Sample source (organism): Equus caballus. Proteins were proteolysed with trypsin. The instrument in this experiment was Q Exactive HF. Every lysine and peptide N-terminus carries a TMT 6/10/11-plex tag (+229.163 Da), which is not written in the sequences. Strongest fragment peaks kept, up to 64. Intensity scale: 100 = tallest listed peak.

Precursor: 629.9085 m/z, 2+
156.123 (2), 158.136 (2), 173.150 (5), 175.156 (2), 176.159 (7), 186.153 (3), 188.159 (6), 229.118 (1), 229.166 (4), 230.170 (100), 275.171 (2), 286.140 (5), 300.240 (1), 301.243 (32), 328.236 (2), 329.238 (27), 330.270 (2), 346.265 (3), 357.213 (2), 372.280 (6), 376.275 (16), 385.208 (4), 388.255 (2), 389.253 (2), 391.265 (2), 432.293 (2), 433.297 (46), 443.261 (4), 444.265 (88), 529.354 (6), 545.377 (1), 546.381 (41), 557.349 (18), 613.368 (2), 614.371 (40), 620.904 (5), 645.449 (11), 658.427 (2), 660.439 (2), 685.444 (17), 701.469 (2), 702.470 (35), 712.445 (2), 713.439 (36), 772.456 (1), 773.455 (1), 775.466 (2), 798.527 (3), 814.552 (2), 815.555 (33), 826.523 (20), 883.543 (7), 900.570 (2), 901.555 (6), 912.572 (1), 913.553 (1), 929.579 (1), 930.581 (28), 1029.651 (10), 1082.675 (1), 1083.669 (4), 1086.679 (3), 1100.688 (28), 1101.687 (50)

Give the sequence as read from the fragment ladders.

The precursor appears at m/z 629.9085 with charge 2+; its neutral mass is 1257.802 Da.

y ions read from the C-terminal end; the starting point is water plus a proton (19.018):
y1 376.275: +357.257 = K(+229.16)
y2 433.297: +57.022 = G
y3 546.381: +113.084 = L/I
y4 645.449: +99.068 = V
y5 702.470: +57.021 = G
y6 815.555: +113.085 = L/I
y7 930.581: +115.026 = D
From: last y ion; to: whole peptide (MH+); difference: 328.23 = V with the terminal +229.16

b-ion series, N-terminus onward, starting at 1.007 (a proton):
b1 329.238: +328.231 = V with the terminal +229.16
b2 444.265: +115.027 = D
b3 557.349: +113.084 = L/I
b4 614.371: +57.022 = G
b5 713.439: +99.068 = V
b6 826.523: +113.084 = L/I
b7 883.543: +57.020 = G
What remains between the final b ion and the whole peptide (MH+, less water)? 357.26 = K(+229.16)

Record: peptide VDLGVLGK, matched; mass 1257.806 Da, calculated. The masses do not tell L from I, so that choice is not read from the ladders.

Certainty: secure
Peak assignments: [(229.12, "internal DL"), (230.17, "tag ion"), (286.14, "internal DLG"), (301.24, "a1"), (329.24, "b1"), (376.28, "y1"), (385.21, "internal DLGV"), (433.30, "y2"), (444.27, "b2"), (529.35, "a3"), (546.38, "y3"), (557.35, "b3"), (614.37, "b4"), (620.90, "precursor-H2O++"), (645.45, "y4"), (685.44, "y5-NH3"), (702.47, "y5"), (713.44, "b5"), (798.53, "y6-NH3"), (815.56, "y6"), (826.52, "b6"), (883.54, "b7"), (912.57, "y7-H2O"), (913.55, "y7-NH3"), (930.58, "y7")]